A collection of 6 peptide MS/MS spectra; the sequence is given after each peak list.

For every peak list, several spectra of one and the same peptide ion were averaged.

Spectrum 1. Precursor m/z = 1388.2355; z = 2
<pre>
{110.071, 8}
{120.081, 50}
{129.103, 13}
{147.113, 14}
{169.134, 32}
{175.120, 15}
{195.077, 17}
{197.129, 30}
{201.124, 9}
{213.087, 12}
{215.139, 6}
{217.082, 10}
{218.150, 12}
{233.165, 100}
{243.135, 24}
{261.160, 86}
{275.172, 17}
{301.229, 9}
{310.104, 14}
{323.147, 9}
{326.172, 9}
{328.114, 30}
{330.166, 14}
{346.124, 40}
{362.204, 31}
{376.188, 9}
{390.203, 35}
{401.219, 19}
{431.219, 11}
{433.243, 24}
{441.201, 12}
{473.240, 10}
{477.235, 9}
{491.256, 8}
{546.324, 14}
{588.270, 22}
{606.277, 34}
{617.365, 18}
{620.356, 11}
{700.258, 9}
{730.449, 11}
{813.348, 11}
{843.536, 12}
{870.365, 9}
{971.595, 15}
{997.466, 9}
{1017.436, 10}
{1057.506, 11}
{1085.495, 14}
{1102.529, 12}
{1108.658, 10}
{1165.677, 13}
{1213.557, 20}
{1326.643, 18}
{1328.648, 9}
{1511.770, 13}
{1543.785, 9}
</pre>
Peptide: FLETDIPVFGIC(+162.05)LGHQLLALASGAK - almost certain, 99%
Mods: a hexose on C12
Species: Escherichia coli
Fragment matches:
  147.11 y1
  218.15 y2
  275.17 y3
  362.20 y4
  433.24 y5
  546.32 y6
  617.37 y7
  730.45 y8
  843.54 y9
  971.60 y10
  1108.66 y11
  1165.68 y12
  261.16 b2
  390.20 b3
  491.26 b4
  606.28 b5
  129.10 y1-H2O
  201.12 y2-NH3
  473.24 b4-H2O
  588.27 b5-H2O
  233.17 a2
  169.13 PV-CO internal
  197.13 PV internal
  215.14 LE-CO internal
  217.08 TD internal
  243.14 LE internal
  323.15 GHQ internal
  326.17 DIP internal
  328.11 ETD-H2O internal
  330.17 TDI internal
  346.12 ETD internal
  401.22 PVFG internal
  110.07 imm. H
  120.08 imm. F

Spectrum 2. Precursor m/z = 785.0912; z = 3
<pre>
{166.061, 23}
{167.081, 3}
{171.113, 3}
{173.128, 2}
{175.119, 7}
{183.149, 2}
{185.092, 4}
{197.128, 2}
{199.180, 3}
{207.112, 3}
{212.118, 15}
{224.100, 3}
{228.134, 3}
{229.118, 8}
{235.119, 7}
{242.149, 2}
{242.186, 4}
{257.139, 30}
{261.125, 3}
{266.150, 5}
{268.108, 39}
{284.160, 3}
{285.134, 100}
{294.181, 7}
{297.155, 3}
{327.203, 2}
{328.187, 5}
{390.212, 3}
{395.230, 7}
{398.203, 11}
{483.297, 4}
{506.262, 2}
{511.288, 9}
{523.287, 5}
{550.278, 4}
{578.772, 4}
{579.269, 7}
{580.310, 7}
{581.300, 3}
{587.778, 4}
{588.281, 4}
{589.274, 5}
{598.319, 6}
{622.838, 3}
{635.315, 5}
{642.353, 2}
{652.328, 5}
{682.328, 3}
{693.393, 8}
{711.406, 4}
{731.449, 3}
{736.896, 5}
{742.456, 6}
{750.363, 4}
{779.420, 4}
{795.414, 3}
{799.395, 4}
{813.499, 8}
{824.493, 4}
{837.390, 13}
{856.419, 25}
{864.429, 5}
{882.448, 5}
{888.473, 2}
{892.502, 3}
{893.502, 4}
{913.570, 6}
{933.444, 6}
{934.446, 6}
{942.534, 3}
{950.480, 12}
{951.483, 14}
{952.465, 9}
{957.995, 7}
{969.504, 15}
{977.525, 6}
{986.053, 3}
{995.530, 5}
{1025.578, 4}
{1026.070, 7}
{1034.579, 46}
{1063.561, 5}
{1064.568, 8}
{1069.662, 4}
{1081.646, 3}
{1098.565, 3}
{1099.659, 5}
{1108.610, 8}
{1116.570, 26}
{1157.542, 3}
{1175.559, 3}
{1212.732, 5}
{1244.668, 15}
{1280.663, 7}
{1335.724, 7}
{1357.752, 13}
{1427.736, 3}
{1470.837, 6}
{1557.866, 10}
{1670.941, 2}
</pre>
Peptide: FHPSVN(+0.98)LSILKFLGFEQTFK - almost certain, 99%
Mods: deamidation on N6
Species: Escherichia coli
Fragment matches:
  294.18 y2
  395.23 y3
  523.29 y4
  652.33 y5
  799.40 y6
  856.42 y7
  969.50 y8
  1116.57 y9
  1244.67 y10
  622.84 y10++
  1357.75 y11
  1470.84 y12
  1557.87 y13
  1670.94 y14
  285.13 b2
  506.26 y4-NH3
  951.48 y8-H2O
  1098.57 y9-H2O
  1026.07 y18-H2O++
  550.28 b5-H2O
  257.14 a2
  167.08 PS-H2O internal
  171.11 LG internal
  185.09 PS internal
  229.12 N(+0.98)L internal
  235.12 HP internal
  242.19 LK internal
  266.15 PSV-H2O internal
  284.16 PSV internal
  328.19 VN(+0.98)L internal

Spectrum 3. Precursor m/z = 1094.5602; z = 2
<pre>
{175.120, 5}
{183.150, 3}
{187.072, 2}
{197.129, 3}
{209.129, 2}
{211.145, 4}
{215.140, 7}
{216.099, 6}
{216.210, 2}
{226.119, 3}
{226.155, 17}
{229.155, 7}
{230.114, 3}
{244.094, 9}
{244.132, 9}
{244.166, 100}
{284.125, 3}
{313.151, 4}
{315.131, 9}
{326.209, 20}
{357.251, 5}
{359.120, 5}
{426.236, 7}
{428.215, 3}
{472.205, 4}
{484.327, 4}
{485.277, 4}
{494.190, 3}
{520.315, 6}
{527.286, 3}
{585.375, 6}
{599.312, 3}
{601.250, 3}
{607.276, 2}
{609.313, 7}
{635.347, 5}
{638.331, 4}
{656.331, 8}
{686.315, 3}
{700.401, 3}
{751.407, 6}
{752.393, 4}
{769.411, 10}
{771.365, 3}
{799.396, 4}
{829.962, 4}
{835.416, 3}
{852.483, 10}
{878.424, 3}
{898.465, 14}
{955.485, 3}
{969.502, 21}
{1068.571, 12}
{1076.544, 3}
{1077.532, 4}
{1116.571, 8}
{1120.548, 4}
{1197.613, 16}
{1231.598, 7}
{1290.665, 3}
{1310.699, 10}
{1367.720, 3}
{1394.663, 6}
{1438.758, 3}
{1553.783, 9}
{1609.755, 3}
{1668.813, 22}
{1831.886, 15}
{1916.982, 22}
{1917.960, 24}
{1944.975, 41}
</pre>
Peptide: GEEVDRIVGLEIGADDYIPK - almost certain, 99%
Mods: none
Species: Escherichia coli
Fragment matches:
  244.17 y2
  357.25 y3
  520.32 y4
  635.35 y5
  878.42 y8
  1120.55 y10
  1290.67 y12
  829.96 y15++
  187.07 b2
  686.32 b6
  799.40 b7
  898.47 b8
  955.49 b9
  1068.57 b10
  1197.61 b11
  599.31 b11++
  1310.70 b12
  1367.72 b13
  1438.76 b14
  1553.78 b15
  1668.81 b16
  1831.89 b17
  1944.98 b18
  226.16 y2-H2O
  1916.98 a18
  183.15 IP-CO internal
  211.15 IP internal
  244.09 GAD internal
  359.12 GADD internal
  1917.96 a18 isotope

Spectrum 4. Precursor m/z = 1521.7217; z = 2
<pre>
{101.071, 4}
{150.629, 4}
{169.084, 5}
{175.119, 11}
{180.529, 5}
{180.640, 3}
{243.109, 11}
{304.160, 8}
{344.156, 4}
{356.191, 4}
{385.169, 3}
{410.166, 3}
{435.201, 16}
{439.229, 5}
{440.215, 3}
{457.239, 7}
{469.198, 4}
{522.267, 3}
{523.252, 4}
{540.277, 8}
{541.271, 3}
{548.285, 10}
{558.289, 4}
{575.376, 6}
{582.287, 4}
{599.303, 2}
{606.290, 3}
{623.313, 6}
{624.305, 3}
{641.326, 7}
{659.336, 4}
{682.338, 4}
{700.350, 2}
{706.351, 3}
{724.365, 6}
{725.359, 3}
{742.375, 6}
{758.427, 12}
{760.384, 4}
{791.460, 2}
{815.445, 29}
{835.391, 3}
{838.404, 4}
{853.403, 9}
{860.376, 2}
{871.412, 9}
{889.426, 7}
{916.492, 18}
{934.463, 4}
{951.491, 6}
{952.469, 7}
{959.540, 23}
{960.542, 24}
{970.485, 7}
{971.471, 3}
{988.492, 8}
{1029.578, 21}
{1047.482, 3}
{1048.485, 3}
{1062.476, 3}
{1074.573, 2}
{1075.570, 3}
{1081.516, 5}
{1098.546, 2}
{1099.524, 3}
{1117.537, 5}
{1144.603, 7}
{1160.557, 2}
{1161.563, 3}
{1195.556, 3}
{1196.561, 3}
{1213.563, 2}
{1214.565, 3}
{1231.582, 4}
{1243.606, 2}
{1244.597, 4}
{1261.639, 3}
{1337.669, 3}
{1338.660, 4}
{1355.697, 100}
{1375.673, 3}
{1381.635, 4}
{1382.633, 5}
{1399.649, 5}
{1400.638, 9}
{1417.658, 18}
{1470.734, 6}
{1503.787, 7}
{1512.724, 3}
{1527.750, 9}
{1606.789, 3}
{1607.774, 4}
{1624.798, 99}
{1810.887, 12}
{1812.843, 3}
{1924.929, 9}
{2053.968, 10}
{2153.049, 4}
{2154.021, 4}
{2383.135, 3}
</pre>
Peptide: GGQLTTTTEVEN(+0.98)WPGDPNDLTGPLLMER - almost certain, 99%
Mods: deamidation on N12
Species: Escherichia coli
Fragment matches:
  175.12 y1
  304.16 y2
  435.20 y3
  548.29 y4
  758.43 y6
  815.45 y7
  916.49 y8
  1029.58 y9
  1144.60 y10
  1355.70 y12
  1470.73 y13
  1527.75 y14
  1624.80 y15
  1810.89 y16
  2154.02 y19
  243.11 b3
  356.19 b4
  457.24 b5
  558.29 b6
  659.34 b7
  760.38 b8
  889.43 b9
  988.49 b10
  1117.54 b11
  1338.66 y12-NH3
  1606.79 y15-H2O
  1607.77 y15-NH3
  439.23 b5-H2O
  440.22 b5-NH3
  540.28 b6-H2O
  641.33 b7-H2O
  742.38 b8-H2O
  871.41 b9-H2O
  970.49 b10-H2O
  971.47 b10-NH3
  1099.52 b11-H2O
  1214.57 b12-H2O
  1512.72 prec-H2O++
  101.07 imm. Q
  541.27 b6-H2O isotope

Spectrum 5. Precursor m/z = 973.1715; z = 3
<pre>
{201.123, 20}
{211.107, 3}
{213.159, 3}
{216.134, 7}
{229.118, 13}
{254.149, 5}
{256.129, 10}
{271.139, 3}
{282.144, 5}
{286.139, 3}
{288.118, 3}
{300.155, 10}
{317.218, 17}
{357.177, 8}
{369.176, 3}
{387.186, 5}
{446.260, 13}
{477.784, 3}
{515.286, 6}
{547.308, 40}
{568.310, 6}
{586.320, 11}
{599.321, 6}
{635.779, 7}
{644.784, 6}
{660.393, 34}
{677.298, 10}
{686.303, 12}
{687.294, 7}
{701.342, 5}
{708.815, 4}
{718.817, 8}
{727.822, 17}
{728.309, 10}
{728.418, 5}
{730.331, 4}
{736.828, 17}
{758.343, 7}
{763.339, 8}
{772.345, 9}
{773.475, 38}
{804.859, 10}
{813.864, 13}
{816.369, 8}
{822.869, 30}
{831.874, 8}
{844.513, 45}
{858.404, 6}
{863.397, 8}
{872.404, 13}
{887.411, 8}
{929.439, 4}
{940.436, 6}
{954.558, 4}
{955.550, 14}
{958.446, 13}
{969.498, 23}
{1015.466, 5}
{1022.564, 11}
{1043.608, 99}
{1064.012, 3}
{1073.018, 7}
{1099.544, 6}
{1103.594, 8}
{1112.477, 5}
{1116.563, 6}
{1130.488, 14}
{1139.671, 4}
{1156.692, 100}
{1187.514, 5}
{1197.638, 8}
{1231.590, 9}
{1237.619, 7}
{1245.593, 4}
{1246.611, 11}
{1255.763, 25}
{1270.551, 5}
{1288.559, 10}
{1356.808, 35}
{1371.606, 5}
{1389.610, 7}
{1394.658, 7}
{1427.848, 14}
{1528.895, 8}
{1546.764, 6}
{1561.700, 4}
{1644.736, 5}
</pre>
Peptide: EVASKAN(+0.98)DAAGDGTTTATVLAQAIITEGLK - almost certain, 99%
Mods: deamidation on N7
Species: Escherichia coli
Fragment matches:
  317.22 y3
  446.26 y4
  547.31 y5
  660.39 y6
  773.48 y7
  844.51 y8
  1043.61 y10
  1156.69 y11
  1255.76 y12
  1356.81 y13
  1427.85 y14
  1528.90 y15
  229.12 b2
  300.16 b3
  387.19 b4
  515.29 b5
  586.32 b6
  701.34 b7
  816.37 b8
  887.41 b9
  958.45 b10
  1015.47 b11
  1130.49 b12
  1187.51 b13
  1288.56 b14
  644.78 b14++
  1389.61 b15
  1561.70 b17
  831.87 b18++
  1073.02 b23++
  954.56 y9-H2O
  955.55 y9-NH3
  477.78 y9-H2O++
  1139.67 y11-NH3
  211.11 b2-H2O
  282.14 b3-H2O
  369.18 b4-H2O
  568.31 b6-H2O
  940.44 b10-H2O
  1112.48 b12-H2O
  1270.55 b14-H2O
  635.78 b14-H2O++
  1371.61 b15-H2O
  686.30 b15-H2O++
  736.83 b16-H2O++
  772.35 b17-H2O++
  1644.74 b18-H2O
  822.87 b18-H2O++
  872.40 b19-H2O++
  929.44 b20-NH3++
  1064.01 b23-H2O++
  201.12 a2
  213.16 VL internal
  216.13 SK internal
  271.14 AQA internal
  288.12 TEG internal

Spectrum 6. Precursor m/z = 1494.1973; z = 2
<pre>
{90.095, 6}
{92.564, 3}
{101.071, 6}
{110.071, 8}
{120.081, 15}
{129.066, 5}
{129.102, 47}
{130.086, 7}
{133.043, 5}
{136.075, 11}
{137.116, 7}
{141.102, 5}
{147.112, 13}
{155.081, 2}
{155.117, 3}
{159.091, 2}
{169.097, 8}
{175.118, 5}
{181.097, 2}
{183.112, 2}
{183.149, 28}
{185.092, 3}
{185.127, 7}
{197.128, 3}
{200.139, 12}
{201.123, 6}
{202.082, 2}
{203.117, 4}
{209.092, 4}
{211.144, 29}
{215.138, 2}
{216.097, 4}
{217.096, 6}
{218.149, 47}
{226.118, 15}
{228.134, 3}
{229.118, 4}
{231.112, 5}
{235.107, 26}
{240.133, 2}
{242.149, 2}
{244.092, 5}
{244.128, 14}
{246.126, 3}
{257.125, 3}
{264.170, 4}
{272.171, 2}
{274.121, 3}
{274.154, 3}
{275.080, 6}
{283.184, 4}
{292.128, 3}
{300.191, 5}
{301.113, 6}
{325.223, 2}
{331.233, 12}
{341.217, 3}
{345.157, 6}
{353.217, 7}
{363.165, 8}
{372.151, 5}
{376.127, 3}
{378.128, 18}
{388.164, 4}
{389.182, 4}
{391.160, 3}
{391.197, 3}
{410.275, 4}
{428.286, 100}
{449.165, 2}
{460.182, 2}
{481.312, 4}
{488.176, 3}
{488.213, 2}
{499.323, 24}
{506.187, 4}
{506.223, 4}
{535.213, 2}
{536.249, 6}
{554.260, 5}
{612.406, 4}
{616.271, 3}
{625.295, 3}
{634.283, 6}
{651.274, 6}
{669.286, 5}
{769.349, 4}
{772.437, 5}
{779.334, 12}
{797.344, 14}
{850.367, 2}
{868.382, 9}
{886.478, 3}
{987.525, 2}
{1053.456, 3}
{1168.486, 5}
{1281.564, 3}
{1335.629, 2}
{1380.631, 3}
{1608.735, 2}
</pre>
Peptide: GAN(+0.98)FDKYAGQDIVSNASC(+57.02)TTNC(+57.02)LAPLAK - almost certain, 99%
Mods: deamidation on N3, carbamidomethylation on C18 and carbamidomethylation on C22
Species: Escherichia coli
Fragment matches:
  147.11 y1
  218.15 y2
  331.23 y3
  428.29 y4
  499.32 y5
  612.41 y6
  772.44 y7
  886.48 y8
  987.53 y9
  1335.63 y12
  129.07 b2
  244.09 b3
  391.16 b4
  506.19 b5
  634.28 b6
  797.34 b7
  868.38 b8
  1053.46 b10
  1168.49 b11
  1281.56 b12
  1380.63 b13
  129.10 y1-H2O
  130.09 y1-NH3
  200.14 y2-H2O
  201.12 y2-NH3
  410.28 y4-H2O
  488.18 b5-H2O
  616.27 b6-H2O
  779.33 b7-H2O
  850.37 b8-H2O
  101.07 a2
  216.10 a3
  363.17 a4
  769.35 a7
  141.10 AP-CO internal
  169.10 AP internal
  183.15 PL-CO internal
  185.13 LA internal
  202.08 SN internal
  211.14 PL internal
  229.12 DI internal
  235.11 YA internal
  244.13 DK internal
  246.13 C(+57.02)L-CO internal
  257.13 AGQ internal
  274.12 C(+57.02)L internal
  275.08 NC(+57.02) internal
  292.13 YAG internal
  300.19 IVS internal
  301.11 GQD internal
  345.16 C(+57.02)LA internal
  353.22 APLA internal
  372.15 AGQD internal
  376.13 TNC(+57.02) internal
  378.13 N(+0.98)FD internal
  388.16 NC(+57.02)L internal
  391.20 FDK internal
  449.17 AN(+0.98)FD internal
  506.22 N(+0.98)FDK internal
  554.26 FDKY internal
  120.08 imm. F
  133.04 imm. C(cam)
  136.08 imm. Y

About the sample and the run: Source organism: Escherichia coli. Peptide fragmentation: HCD.